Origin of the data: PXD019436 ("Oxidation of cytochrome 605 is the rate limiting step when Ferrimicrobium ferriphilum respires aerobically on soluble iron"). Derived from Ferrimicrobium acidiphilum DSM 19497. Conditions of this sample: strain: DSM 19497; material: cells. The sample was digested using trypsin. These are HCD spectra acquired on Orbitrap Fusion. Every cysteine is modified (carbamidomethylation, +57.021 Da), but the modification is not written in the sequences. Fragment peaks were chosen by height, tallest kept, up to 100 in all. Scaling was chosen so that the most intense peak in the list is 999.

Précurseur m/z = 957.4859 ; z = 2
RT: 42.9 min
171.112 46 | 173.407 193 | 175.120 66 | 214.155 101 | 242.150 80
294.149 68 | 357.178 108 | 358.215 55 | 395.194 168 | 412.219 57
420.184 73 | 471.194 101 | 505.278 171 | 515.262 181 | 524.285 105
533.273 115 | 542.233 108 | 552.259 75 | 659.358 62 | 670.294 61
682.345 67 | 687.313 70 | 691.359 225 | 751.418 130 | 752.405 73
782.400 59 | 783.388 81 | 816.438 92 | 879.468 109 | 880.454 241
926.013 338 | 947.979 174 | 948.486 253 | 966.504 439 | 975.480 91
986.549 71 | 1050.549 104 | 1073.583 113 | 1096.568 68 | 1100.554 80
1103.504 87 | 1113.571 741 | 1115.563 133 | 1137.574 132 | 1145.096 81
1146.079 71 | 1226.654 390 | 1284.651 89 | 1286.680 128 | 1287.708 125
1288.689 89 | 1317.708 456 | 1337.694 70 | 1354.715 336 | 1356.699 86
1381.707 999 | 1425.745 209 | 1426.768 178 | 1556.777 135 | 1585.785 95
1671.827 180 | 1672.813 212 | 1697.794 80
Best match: GIASGFPFSGIGSSLEIM[+15.9949]K
Confidence in the match: near certain, 98%
Molecular formula: C86H136N20O27S
Monoisotopic mass: 1912.9605 Da
Error: -1.7 ppm
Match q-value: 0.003
Neutral mass: 1912.957 Da
Stretches of unproven order: G1-I2, G5-F6, G10-I11, G12-I17, M18-K19
Interpreted peaks:
ion	m/z
b2	171.112
a3	214.155
b3	242.150
y2	294.149
a6	505.278
b6-H2O	515.262
b6	533.273
y13-CH4SO²⁺	659.358
y13-H2O²⁺	682.345
y13²⁺	691.359
y8	880.454
precursor-H2O²⁺	948.486
y10-CH4SO	986.549
y10	1050.549
y11-CH4SO	1073.583
y11	1137.574
y12	1284.651
y13-CH4SO	1317.708
y13	1381.707
y15	1585.785
y16	1672.813
Probably mixed in: QLDMAQIFSQGGISVYR [z=2] - y1 175.120, b3 357.178, y4 524.285, b6 687.313, y8 879.468, y9 966.504, y10 1113.571, y11 1226.654, y12 1354.715, y13 1425.745